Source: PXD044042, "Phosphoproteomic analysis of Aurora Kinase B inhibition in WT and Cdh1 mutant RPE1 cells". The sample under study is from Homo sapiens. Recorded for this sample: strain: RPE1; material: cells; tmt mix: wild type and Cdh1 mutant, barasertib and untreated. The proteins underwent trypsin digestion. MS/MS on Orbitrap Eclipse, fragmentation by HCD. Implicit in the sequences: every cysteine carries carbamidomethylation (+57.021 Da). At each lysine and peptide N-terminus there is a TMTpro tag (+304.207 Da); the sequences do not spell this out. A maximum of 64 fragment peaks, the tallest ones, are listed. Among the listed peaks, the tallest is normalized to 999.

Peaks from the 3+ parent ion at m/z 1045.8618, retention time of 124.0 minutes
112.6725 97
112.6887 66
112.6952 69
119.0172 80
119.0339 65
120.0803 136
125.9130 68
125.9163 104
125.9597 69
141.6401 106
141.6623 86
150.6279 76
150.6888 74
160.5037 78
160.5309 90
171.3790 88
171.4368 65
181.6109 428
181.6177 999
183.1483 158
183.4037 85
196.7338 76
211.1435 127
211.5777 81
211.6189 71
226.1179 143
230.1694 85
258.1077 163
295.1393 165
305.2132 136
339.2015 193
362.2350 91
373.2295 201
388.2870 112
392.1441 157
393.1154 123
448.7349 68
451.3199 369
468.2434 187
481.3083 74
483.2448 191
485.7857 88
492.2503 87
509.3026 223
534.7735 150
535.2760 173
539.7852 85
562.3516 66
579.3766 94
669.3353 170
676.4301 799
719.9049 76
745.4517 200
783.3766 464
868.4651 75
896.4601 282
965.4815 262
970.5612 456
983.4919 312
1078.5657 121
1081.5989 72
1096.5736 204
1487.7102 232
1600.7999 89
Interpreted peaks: 451.3199 y1; 579.3766 y2; 676.4301 y3; 534.7735 y6^2; 362.2350 b1; 509.3026 b2; 669.3353 b3; 783.3766 b4; 896.4601 b5; 983.4919 b6; 1096.5736 b7; 1487.7102 b10; 1600.7999 b11; 562.3516 y2-17; 745.4517 y4-98; 373.2295 y4-98^2; 970.5612 y6-98; 485.7857 y6-98^2; 965.4815 b6-18; 1078.5657 b7-18; 481.3083 a2; 868.4651 a5; 183.1483 internal LP-28; 211.1435 internal LP; 226.1179 internal PQ; 258.1077 internal QE; 339.2015 internal PLQ; 392.1441 internal FED; 393.1154 internal PQS(ph); 468.2434 internal PLQE; 120.0803 F immonium; 305.2132 tag ion; 535.2760 y6^2 iso1
Peptide call: GFCNISLFEDLPLQEPQS(ph)PQK [confident, 99%]
Chemical formula: C125[13C]14H218N29[15N]4O44PS; Matched intensity: 63%; Cleavages seen: 13 of 20; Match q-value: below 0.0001; Protein: Zinc finger protein PLAGL1 (PLAGL1, Q9UM63); Protein positions: 324-344; Order taken from the database: F8-D10, P12-E15, P16-S18